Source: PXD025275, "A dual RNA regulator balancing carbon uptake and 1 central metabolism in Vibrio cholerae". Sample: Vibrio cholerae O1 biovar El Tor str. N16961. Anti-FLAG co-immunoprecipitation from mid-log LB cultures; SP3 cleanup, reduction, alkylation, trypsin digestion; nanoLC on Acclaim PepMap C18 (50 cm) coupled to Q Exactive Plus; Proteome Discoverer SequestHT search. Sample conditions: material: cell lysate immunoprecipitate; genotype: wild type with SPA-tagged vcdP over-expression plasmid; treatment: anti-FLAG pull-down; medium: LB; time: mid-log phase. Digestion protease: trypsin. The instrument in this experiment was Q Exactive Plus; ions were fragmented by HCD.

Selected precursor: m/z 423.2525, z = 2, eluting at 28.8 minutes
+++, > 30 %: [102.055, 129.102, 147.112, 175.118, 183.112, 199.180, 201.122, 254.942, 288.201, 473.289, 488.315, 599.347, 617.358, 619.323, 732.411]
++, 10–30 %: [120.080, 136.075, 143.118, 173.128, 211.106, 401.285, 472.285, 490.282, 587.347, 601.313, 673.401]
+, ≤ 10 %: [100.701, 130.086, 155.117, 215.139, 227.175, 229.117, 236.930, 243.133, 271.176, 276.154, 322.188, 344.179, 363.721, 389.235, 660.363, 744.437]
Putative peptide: ILETLEK (0.98)
PTMs: none
Precursor error: -0.2 ppm
Backbone bonds with an ion: 6 of 6
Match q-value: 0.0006
Organism: Vibrio cholerae
Fragment ions:
147.112,y1+
276.154,y2+
389.235,y3+
490.282,y4+
619.323,y5+
732.411,y6+
227.175,b2+
129.102,y1-H2O+
130.086,y1-NH3+
472.285,y4-H2O+
601.313,y5-H2O+
199.180,a2+
344.179,LET internal
102.055,immonium E